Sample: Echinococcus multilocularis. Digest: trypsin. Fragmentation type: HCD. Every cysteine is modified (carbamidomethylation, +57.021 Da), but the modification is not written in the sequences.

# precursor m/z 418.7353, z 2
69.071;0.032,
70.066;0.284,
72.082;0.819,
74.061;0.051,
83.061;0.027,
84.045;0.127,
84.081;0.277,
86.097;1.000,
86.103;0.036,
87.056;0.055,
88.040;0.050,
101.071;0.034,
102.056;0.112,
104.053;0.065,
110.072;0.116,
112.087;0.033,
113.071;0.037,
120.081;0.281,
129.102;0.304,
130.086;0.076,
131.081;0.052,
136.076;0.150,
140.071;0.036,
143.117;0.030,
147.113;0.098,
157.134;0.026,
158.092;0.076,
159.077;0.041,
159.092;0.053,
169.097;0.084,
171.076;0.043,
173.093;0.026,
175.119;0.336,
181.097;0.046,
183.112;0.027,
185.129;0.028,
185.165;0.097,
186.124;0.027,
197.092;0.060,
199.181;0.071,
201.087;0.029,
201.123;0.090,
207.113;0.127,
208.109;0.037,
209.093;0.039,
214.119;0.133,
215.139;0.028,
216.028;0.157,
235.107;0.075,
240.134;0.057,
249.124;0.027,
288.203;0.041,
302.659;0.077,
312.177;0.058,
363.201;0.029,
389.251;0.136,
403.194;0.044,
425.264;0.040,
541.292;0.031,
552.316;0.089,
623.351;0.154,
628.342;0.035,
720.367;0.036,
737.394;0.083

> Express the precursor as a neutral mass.
Multiplying (m/z − 1.00728) by 2 gives a neutral mass of 835.456 Da.

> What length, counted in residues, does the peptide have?
Its length is 7 residues.

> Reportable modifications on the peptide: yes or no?
No, there is none to report.

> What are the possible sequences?
VNAYTLR, probability 0.99

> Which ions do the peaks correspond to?
immonium V at 72.082; immonium T at 74.061; immonium L/I at 86.097; immonium N at 87.056; immonium R-NH3 at 112.087; immonium Y at 136.076; y1-NH3+ at 158.092; y1+ at 175.119; a2+ at 186.124; b2-NH3+ at 197.092; AY-CO internal at 207.113; b2+ at 214.119; TL internal at 215.139; AY internal at 235.107; y2+ at 288.203; y5++ at 312.177; y3+ at 389.251; y4+ at 552.316; y5+ at 623.351; y6-NH3+ at 720.367; y6+ at 737.394